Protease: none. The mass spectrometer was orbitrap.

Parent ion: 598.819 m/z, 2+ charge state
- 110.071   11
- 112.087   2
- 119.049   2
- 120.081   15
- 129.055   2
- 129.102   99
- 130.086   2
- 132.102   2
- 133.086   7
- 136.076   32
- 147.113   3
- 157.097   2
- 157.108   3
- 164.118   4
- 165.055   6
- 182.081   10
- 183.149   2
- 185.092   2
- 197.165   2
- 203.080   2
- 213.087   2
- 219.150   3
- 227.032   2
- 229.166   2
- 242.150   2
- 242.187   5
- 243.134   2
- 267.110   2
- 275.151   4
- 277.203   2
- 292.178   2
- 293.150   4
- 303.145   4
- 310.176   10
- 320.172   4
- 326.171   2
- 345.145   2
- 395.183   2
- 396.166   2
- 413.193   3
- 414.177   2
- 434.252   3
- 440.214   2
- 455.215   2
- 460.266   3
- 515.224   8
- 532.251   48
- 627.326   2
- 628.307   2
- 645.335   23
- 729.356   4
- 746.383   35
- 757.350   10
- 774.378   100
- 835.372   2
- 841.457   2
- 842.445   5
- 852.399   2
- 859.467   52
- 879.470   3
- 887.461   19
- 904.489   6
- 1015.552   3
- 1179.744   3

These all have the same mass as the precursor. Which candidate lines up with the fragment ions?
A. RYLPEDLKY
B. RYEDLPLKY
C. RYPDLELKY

RYPDLELKY, labeled C.

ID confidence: secure, 99%
Annotation: 112.087 immonium R-NH3; 136.076 immonium Y; 182.081 y(1); 185.092 internal PD-CO; 213.087 internal PD; 242.187 internal LK; 243.134 internal LE; 292.178 a(2); 293.150 y(2)-NH3; 303.145 b(2)-NH3; 310.176 y(2); 320.172 b(2); 326.171 internal PDL; 455.215 internal PDLE; 515.224 b(4)-NH3; 532.251 b(4); 627.326 b(5)-H2O; 628.307 b(5)-NH3; 645.335 b(5); 746.383 a(6); 757.350 b(6)-NH3; 774.378 b(6); 859.467 a(7); 887.461 b(7); 1015.552 b(8)